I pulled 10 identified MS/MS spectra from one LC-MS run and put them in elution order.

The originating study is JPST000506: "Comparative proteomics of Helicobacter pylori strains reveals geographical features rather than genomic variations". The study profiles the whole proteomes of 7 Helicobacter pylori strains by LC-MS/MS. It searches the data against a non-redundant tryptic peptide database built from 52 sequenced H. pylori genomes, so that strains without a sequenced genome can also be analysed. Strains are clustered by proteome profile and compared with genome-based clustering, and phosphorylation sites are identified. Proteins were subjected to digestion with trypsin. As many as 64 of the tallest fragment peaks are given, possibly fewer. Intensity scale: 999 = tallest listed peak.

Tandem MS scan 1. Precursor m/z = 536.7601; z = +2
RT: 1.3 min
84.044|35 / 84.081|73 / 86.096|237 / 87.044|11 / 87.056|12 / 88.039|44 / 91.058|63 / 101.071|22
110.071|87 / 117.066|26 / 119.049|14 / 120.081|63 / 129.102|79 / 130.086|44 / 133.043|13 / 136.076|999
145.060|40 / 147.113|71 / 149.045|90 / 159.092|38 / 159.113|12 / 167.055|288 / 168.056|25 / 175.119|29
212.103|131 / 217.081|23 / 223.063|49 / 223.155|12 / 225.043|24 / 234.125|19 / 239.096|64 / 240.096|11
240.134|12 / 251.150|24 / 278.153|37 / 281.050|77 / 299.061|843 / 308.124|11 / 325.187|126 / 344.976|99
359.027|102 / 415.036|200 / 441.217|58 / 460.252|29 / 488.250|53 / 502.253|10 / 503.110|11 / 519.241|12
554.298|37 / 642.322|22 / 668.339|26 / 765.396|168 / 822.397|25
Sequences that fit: {"SGYPNIYMK": 0.99}
Calculated monoisotopic mass: 1071.5059 Da
Peaks accounted for: 84.081: immonium K-NH3, 86.096: immonium L/I, 87.056: immonium N, 117.066: a2, 129.102: y1-H2O, 130.086: y1-NH3, 136.076: immonium Y, 145.060: b2, 147.113: y1, 278.153: y2, 308.124: b3, 325.187: internal-PNI, 441.217: y3, 488.250: internal-YPNI, 554.298: y4, 668.339: y5, 765.396: y6

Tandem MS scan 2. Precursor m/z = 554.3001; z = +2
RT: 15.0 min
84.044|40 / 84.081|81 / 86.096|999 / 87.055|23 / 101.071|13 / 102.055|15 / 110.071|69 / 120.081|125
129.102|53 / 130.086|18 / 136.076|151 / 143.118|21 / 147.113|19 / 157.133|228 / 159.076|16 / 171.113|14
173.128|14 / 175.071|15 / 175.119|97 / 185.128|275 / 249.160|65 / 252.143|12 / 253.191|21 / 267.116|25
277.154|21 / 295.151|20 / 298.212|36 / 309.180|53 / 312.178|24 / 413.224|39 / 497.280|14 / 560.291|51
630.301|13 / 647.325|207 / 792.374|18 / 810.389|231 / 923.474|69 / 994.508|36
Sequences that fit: {"IAIYSFTHR": 0.99}
Calculated monoisotopic mass: 1106.5873 Da
Peaks accounted for: 86.096: immonium L/I, 110.071: immonium H, 120.081: immonium F, 136.076: immonium Y, 157.133: a2, 175.119: y1, 185.128: b2, 249.160: internal-IY-CO, 277.154: internal-IY, 295.151: y2-NH3, 298.212: b3, 312.178: y2, 413.224: y3, 560.291: y4, 630.301: y5-NH3, 647.325: y5, 792.374: y6-H2O, 810.389: y6, 923.474: y7, 994.508: y8

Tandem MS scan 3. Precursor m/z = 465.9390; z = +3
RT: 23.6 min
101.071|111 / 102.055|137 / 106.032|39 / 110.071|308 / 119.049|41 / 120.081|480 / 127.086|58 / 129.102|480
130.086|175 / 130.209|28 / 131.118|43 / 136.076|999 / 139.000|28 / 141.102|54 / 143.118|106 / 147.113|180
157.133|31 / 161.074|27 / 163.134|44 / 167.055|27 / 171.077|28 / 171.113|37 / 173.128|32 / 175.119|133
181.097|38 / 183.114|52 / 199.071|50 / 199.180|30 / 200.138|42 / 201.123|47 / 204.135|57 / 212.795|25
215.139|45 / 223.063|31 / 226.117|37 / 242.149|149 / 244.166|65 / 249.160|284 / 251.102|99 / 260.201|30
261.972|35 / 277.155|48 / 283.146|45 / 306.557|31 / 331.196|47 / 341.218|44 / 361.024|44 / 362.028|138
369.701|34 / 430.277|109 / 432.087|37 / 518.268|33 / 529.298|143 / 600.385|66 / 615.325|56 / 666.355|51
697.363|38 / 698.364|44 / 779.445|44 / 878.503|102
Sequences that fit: {"LYIQVLHPTSPK": 0.99}
Calculated monoisotopic mass: 1394.7922 Da
Peaks accounted for: 101.071: immonium Q, 110.071: immonium H, 129.102: y1-H2O, 130.086: y1-NH3, 136.076: immonium Y, 147.113: y1, 242.149: internal-IQ, 244.166: y2, 249.160: a2, 277.155: b2, 331.196: y3, 341.218: internal-IQV, 529.298: y5, 666.355: y6, 779.445: y7, 878.503: y8

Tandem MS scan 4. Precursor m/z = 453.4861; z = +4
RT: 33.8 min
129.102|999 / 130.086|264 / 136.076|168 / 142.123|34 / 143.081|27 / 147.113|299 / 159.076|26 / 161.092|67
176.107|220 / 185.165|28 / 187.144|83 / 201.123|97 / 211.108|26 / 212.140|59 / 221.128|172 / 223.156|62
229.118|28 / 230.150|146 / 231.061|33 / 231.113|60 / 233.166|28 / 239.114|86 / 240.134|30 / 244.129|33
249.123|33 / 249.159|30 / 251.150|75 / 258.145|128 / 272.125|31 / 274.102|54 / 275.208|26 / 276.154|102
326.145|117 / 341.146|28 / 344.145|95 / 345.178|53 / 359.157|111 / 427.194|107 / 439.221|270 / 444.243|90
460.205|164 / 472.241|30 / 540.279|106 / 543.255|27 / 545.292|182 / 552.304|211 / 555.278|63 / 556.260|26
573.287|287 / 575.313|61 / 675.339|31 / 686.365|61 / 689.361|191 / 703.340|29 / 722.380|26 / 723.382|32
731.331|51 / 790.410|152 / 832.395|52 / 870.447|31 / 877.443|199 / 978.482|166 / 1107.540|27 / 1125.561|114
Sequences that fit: {"ITKDDIFTSTHIYEK": 0.99}
Calculated monoisotopic mass: 1809.9149 Da
Peaks accounted for: 129.102: y1-H2O, 130.086: y1-NH3, 136.076: immonium Y, 147.113: y1, 187.144: a2, 201.123: internal-DI-CO, 211.108: y3-H2O^2+, 212.140: internal-TK-H2O, 221.128: internal-FT-CO, 223.156: internal-HI-CO, 229.118: internal-DI, 230.150: internal-TK, 231.061: internal-DD, 231.113: internal-FT-H2O, 239.114: internal-TH, 244.129: internal-KD, 249.123: internal-FT, 251.150: internal-HI, 258.145: y2-H2O, 276.154: y2, 326.145: internal-STH, 344.145: internal-DDI, 345.178: y5^2+, 359.157: internal-KDD, 427.194: internal-TSTH, 439.221: y3, 460.205: internal-TKDD, 472.241: internal-KDDI, 543.255: internal-HIYE, 545.292: a5, 552.304: y4, 555.278: b5-H2O, 556.260: b5-NH3, 573.287: b5, 686.365: b6, 689.361: y5, 790.410: y6, 877.443: y7, 978.482: y8, 1107.540: y9-H2O, 1125.561: y9

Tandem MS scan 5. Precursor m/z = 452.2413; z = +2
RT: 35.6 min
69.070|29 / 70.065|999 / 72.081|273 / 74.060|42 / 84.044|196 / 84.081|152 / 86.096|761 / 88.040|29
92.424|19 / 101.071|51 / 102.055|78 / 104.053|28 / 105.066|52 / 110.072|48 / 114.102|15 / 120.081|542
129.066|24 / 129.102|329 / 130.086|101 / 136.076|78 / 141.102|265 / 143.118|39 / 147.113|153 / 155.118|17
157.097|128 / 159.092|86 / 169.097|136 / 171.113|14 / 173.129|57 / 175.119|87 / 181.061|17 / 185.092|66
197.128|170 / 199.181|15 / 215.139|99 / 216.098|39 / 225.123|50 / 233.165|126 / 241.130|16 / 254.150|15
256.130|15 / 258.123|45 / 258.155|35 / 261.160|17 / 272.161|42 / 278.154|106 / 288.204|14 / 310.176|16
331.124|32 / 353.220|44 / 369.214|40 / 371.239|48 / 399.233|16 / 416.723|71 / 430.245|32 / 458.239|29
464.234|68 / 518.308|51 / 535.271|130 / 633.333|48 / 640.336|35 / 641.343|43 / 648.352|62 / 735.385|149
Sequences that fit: {"APSIAWMK": 0.99}
Calculated monoisotopic mass: 902.4684 Da
Peaks accounted for: 70.065: immonium P, 84.081: immonium K-NH3, 86.096: immonium L/I, 104.053: immonium M, 129.102: y1-H2O, 130.086: y1-NH3, 141.102: a2, 147.113: y1, 157.097: internal-PS-CO, 159.092: immonium W, 169.097: b2, 185.092: internal-PS, 254.150: internal-SIA-H2O, 256.130: b3, 258.123: internal-AW, 272.161: internal-SIA, 278.154: y2, 369.214: b4, 416.723: y7^2+, 458.239: internal-SIAW, 464.234: y3, 535.271: y4, 648.352: y5, 735.385: y6

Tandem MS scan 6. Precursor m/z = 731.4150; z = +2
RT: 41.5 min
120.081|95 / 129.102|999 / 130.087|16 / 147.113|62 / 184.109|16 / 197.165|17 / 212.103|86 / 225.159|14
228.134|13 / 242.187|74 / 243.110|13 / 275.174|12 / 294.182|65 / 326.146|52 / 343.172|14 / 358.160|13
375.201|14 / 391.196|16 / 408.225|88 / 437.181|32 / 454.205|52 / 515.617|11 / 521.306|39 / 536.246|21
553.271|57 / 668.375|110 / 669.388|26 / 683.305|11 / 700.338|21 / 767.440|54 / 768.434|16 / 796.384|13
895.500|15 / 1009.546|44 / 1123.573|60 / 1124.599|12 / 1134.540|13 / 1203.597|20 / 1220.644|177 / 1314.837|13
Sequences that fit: {"LKPNNQVFLNFK": 0.99}
Calculated monoisotopic mass: 1460.8140 Da
Peaks accounted for: 120.081: immonium F, 129.102: y1-H2O, 130.087: y1-NH3, 147.113: y1, 225.159: b2-NH3, 242.187: b2, 294.182: y2, 326.146: internal-PNN, 375.201: internal-QVF, 391.196: y3-NH3, 408.225: y3, 454.205: internal-PNNQ, 521.306: y4, 553.271: internal-PNNQV, 668.375: y5, 700.338: internal-PNNQVF, 767.440: y6, 895.500: y7, 1009.546: y8, 1123.573: y9, 1203.597: y10-NH3, 1220.644: y10

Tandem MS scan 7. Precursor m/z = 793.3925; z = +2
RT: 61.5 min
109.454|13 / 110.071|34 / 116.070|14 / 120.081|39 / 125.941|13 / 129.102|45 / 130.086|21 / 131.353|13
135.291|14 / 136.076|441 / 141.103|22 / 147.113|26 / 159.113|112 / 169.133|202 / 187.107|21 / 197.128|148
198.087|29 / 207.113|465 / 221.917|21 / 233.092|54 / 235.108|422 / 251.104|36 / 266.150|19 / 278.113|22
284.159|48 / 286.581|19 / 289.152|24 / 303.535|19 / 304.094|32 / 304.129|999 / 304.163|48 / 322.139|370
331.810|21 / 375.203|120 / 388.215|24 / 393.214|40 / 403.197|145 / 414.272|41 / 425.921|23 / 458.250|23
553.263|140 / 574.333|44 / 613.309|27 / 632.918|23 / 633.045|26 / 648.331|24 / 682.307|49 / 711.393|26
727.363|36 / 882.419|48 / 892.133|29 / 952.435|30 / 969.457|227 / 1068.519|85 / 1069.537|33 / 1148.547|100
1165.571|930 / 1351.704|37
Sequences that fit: {"AYSVPVSSLENYEK": 0.99}
Calculated monoisotopic mass: 1584.7672 Da
Peaks accounted for: 129.102: y1-H2O, 130.086: y1-NH3, 136.076: immonium Y, 147.113: y1, 159.113: internal-SV-CO, 169.133: internal-VP-CO, 187.107: internal-SV, 197.128: internal-VP, 207.113: a2, 233.092: internal-YS-H2O, 235.108: b2, 251.104: internal-YS, 266.150: internal-SVP-H2O, 278.113: internal-NY, 284.159: internal-SVP, 304.129: b3-H2O, 322.139: b3, 403.197: b4-H2O, 553.263: y4, 682.307: y5, 882.419: y7, 952.435: y8-NH3, 969.457: y8, 1068.519: y9, 1148.547: y10-NH3, 1165.571: y10

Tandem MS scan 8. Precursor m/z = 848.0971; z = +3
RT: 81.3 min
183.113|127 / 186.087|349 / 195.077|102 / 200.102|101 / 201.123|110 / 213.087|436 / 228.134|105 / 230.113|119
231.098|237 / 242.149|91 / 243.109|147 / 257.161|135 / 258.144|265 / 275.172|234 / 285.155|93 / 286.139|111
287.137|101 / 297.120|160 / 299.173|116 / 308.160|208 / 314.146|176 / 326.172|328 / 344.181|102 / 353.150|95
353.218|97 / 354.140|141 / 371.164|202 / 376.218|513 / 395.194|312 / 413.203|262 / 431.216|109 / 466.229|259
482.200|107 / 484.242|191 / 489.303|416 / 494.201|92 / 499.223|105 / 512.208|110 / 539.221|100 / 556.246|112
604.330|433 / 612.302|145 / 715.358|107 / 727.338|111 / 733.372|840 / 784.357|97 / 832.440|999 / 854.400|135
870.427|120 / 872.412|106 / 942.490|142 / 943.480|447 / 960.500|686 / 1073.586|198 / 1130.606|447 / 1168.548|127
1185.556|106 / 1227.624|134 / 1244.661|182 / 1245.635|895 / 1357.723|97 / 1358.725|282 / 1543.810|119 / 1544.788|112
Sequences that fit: {"ETISAQNGAQGQLNGLQVEDLTQK": 0.99}
Calculated monoisotopic mass: 2541.2671 Da
Peaks accounted for: 183.113: internal-IS-H2O, 186.087: internal-QG, 200.102: internal-AQ, 201.123: internal-IS, 213.087: b2-H2O, 228.134: internal-LN, 230.113: internal-TQ, 231.098: b2, 242.149: internal-QL, 243.109: internal-QN, 257.161: y2-H2O, 258.144: y2-NH3, 275.172: y2, 285.155: internal-LNG, 287.137: internal-SAQ, 299.173: internal-GQL, 314.146: internal-AQN, 326.172: b3-H2O, 344.181: b3, 376.218: y3, 413.203: b4-H2O, 431.216: b4, 484.242: b5-H2O, 489.303: y4, 604.330: y5, 612.302: b6-H2O, 715.358: y6-H2O, 733.372: y6, 832.440: y7, 854.400: b9-H2O, 872.412: b9, 942.490: y8-H2O, 943.480: y8-NH3, 960.500: y8, 1073.586: y9, 1130.606: y10, 1185.556: b12, 1227.624: y11-NH3, 1357.723: y12

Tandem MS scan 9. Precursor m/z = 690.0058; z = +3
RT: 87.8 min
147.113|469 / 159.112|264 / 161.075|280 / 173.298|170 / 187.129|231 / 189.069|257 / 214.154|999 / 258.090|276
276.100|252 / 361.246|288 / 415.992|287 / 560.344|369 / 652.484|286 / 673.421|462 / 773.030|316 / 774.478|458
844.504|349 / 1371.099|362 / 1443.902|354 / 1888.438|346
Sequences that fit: {"GMSVFGQTEDNQTIQATIK": 0.90}
Calculated monoisotopic mass: 2066.9943 Da
Peaks accounted for: 147.113: y1, 161.075: a2, 189.069: b2, 258.090: b3-H2O, 276.100: b3, 361.246: y3, 560.344: y5, 673.421: y6, 774.478: y7

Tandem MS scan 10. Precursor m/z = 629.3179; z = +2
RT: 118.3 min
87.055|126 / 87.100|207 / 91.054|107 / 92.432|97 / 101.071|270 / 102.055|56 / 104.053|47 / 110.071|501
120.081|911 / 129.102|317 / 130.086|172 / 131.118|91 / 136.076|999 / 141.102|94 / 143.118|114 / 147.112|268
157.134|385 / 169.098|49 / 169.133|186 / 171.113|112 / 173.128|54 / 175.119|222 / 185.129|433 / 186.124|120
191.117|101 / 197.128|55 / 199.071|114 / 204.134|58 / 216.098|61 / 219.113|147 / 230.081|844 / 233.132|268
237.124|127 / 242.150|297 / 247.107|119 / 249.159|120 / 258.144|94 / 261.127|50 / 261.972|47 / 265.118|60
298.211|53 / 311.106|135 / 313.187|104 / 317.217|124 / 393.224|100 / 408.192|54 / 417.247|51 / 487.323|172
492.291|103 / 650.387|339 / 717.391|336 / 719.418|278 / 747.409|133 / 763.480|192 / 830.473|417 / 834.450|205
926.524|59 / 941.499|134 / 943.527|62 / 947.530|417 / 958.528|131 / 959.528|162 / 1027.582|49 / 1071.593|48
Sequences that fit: {"YM(+15.99)LDNLVFAR": 0.99}
Calculated monoisotopic mass: 1256.6223 Da
Peaks accounted for: 87.055: immonium N, 104.053: immonium M, 120.081: immonium F, 136.076: immonium Y, 175.119: y1, 247.107: b2-CH4SO, 311.106: b2, 393.224: y3, 492.291: y4, 719.418: y6, 834.450: y7, 947.530: y8
Probable second peptide in the scan: KRVEYALTYIYGIGLK, 3+, precursor 629.70. Ions: 147.112: y1, 317.217: y3, 487.323: y5, 650.387: y6, 747.409: b6, 1027.582: y9